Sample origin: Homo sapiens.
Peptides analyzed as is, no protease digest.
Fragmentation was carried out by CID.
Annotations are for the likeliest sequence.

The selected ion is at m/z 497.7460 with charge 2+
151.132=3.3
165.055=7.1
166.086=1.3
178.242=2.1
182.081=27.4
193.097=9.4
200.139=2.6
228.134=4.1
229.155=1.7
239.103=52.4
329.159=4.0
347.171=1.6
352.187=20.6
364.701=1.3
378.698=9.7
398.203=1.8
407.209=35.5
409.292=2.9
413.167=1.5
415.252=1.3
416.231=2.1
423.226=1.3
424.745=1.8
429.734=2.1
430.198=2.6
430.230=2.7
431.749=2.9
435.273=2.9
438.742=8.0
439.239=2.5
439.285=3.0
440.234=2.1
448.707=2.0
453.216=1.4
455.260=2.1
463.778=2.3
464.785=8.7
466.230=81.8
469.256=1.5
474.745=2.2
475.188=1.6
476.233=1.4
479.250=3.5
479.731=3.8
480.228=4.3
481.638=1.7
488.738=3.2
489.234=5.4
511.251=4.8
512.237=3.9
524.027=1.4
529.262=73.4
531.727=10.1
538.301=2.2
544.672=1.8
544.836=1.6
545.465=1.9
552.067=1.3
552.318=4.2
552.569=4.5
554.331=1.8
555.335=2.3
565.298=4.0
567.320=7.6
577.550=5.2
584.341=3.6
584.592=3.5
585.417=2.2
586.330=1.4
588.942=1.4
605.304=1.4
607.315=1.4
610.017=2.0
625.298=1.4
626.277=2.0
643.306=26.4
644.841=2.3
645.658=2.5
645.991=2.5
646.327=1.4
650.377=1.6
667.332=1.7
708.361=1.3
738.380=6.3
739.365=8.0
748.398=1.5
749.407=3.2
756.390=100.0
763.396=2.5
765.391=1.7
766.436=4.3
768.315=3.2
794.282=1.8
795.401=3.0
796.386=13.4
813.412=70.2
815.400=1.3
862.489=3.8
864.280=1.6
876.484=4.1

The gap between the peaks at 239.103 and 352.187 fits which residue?
They sit 113.084 apart, and that matches leucine or isoleucine (L/I) (residue mass 113.084).

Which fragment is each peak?
y1+ 182.081
y2+ 239.103
y3+ 352.187
y4+ 466.230
y5+ 565.298
b4+ 430.198
b5+ 529.262
b6+ 643.306
b7+ 756.390
b8+ 813.412
b4-NH3+ 413.167
b5-H2O+ 511.251
b5-NH3+ 512.237
b6-H2O+ 625.298
b6-NH3+ 626.277
b7-H2O+ 738.380
b7-NH3+ 739.365
b8-H2O+ 795.401
b8-NH3+ 796.386
precursor-H2O++ 488.738
precursor-NH3++ 489.234
int. NI-CO 200.139
int. NI 228.134

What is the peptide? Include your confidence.
QETAVNIGY
Confidence in the match: secure, 99%

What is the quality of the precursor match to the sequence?
Theory gives m/z 497.7456; the error is then +0.7 ppm.

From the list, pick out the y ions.
y1, y2, y3, y4 and y5.

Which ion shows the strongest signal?
The signal at m/z 756.390 corresponds to b7+, namely the first 7 residues (QETAVNI), charge 1+.